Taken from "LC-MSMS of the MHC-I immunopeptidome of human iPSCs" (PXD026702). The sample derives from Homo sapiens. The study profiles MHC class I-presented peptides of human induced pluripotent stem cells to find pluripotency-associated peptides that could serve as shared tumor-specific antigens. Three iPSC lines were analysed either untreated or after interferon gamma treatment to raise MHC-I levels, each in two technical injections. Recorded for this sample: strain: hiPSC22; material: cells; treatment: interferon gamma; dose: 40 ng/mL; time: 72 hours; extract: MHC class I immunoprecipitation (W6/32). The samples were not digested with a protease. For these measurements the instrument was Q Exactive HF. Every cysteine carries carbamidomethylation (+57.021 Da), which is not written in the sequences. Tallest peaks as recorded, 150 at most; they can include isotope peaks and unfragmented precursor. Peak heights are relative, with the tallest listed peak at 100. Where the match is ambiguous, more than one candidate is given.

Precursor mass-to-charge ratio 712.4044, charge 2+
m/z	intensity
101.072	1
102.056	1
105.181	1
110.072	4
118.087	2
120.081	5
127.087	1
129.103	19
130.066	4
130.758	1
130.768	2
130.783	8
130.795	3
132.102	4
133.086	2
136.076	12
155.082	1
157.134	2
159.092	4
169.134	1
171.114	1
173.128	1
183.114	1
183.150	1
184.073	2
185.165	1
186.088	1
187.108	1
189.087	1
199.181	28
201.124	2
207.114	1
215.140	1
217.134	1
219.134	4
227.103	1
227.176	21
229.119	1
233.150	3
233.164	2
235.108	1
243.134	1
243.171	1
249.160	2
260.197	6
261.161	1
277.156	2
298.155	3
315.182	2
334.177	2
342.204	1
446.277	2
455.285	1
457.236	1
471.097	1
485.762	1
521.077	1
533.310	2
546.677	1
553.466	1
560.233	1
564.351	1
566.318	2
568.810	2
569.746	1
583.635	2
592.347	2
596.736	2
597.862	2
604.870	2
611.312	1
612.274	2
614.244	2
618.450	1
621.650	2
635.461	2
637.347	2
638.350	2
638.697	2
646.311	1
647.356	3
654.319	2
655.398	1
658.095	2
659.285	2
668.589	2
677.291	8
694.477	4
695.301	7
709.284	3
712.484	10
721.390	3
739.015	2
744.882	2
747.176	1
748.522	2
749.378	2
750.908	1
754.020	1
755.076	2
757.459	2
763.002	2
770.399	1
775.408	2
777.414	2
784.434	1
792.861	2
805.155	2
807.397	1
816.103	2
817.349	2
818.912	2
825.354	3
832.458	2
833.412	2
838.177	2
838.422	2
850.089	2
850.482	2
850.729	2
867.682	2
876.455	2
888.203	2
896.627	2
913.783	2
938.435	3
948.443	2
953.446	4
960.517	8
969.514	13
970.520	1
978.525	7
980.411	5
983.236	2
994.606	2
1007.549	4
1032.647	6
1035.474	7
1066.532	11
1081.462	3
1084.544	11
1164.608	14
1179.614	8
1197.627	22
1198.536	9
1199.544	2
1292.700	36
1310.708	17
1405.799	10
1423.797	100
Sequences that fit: {"ILLDHEKEWKL": "99%"}
Monoisotopic mass: 1422.7871 Da; Precursor error: +5.0 ppm; Bond coverage: 9 of 10; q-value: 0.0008; Species: Homo sapiens; Measured neutral mass: 1422.794 Da; Stretches of unproven order: K7-E8
Matched peaks: 132.10 y1, 260.20 y2, 446.28 y3, 832.46 y6, 969.51 y7, 1084.54 y8, 1197.63 y9, 1310.71 y10, 227.18 b2, 455.29 b4, 592.35 b5, 721.39 b6, 978.53 b8, 1164.61 b9, 1292.70 b10, 243.17 y2-NH3, 1066.53 y8-H2O, 1179.61 y9-H2O, 960.52 b8-H2O, 199.18 a2, 564.35 a5, 1423.80 precursor, 342.20 internal LLD, 102.06 immonium E, 110.07 immonium H, 159.09 immonium W, 970.52 y7 isotope